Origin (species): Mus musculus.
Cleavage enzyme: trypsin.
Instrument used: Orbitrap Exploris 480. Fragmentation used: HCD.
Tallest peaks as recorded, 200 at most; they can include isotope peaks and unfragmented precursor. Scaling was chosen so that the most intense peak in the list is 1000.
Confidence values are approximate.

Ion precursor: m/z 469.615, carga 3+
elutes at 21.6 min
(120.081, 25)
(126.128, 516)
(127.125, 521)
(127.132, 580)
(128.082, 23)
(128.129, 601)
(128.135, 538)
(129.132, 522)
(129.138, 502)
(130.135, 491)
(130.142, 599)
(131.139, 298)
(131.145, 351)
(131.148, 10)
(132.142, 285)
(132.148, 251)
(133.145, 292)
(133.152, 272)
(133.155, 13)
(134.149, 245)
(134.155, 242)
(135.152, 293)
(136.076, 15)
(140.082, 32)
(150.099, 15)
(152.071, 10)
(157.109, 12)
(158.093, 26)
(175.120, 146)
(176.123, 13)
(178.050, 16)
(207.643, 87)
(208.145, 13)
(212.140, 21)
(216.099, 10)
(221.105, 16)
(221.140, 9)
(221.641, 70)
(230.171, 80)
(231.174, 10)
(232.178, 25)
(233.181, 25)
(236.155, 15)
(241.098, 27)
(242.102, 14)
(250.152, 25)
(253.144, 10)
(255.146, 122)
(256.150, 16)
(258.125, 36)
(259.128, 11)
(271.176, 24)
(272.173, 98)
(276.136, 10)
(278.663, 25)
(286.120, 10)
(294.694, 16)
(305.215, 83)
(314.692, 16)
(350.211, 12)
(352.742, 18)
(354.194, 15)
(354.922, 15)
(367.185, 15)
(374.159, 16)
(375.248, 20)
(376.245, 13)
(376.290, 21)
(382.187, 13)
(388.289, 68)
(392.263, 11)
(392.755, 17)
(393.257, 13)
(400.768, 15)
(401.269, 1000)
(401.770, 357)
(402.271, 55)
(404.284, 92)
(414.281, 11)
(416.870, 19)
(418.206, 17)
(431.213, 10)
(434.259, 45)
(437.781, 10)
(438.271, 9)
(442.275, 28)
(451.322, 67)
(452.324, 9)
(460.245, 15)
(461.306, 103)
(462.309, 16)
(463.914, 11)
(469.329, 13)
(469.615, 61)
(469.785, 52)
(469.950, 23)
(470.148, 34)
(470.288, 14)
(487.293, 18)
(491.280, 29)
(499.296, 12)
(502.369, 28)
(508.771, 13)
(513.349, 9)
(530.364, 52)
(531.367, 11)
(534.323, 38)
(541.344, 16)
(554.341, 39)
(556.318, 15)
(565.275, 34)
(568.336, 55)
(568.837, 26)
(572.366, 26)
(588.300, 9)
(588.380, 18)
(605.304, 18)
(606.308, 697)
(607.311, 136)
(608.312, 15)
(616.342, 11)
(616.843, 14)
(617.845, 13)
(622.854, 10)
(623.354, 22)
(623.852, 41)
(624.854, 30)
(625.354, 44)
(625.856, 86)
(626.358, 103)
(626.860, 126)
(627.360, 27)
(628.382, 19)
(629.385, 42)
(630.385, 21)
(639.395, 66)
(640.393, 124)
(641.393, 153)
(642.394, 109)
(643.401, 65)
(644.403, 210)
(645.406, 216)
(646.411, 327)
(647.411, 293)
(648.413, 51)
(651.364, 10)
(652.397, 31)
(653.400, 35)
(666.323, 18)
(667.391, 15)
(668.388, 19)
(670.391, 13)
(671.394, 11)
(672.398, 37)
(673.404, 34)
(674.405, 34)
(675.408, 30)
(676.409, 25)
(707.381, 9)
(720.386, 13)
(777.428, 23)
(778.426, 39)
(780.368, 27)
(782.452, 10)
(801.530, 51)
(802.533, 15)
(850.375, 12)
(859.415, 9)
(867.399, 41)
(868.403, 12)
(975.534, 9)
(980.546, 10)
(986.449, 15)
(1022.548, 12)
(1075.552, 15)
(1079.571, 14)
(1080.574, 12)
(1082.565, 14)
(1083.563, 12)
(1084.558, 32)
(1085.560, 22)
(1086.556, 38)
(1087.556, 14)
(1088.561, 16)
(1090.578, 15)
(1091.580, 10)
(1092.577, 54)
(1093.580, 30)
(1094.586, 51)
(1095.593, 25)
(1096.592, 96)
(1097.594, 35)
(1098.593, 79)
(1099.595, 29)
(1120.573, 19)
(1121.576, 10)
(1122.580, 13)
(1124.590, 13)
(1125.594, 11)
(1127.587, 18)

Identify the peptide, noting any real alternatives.
(tmtpro)-EGDPK(tmtpro)PR
Assignment confidence: very high

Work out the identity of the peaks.
175.120,y1 +R
272.173,y2 +P
352.742,y3 2+ +K(tmtpro)
801.530,y4 +P
401.269,y4 2+
487.293,y6 2+ +GD
434.259,b1 +(tmtpro)-E
491.280,b2 +G
606.308,b3 +D
568.336,b5 2+ +PK(tmtpro)
157.109,y1-H2O
158.093,y1-NH3
255.146,y2-NH3
392.755,y4-NH3 2+
588.300,b3-H2O
469.615,precursor 3+
305.215,tag ion
126.128,tag reporter
127.125,tag reporter
127.132,tag reporter
128.129,tag reporter
128.135,tag reporter
129.132,tag reporter
129.138,tag reporter
130.135,tag reporter
130.142,tag reporter
131.139,tag reporter
131.145,tag reporter
131.148,tag reporter
132.142,tag reporter
132.148,tag reporter
133.145,tag reporter
133.152,tag reporter
133.155,tag reporter
134.149,tag reporter
134.155,tag reporter
135.152,tag reporter
176.123,y1 13C
256.150,y2-NH3 13C
393.257,y4-NH3 2+ 13C
401.770,y4 2+ 13C
402.271,y4 2+ 13C2
469.950,precursor 3+ 13C
470.288,precursor 3+ 13C2
568.837,b5 2+ 13C
607.311,b3 13C
608.312,b3 13C2
802.533,y4 13C

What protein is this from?
LRP chaperone MESD (Mesd, Q9ERE7), residues 203 to 209.

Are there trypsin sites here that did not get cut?
None.

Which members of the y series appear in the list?
y1, y2, y3, y4 and y6.

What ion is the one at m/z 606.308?
The signal at m/z 606.308 corresponds to b3, namely the first 3 residues (EGD), charge 1+.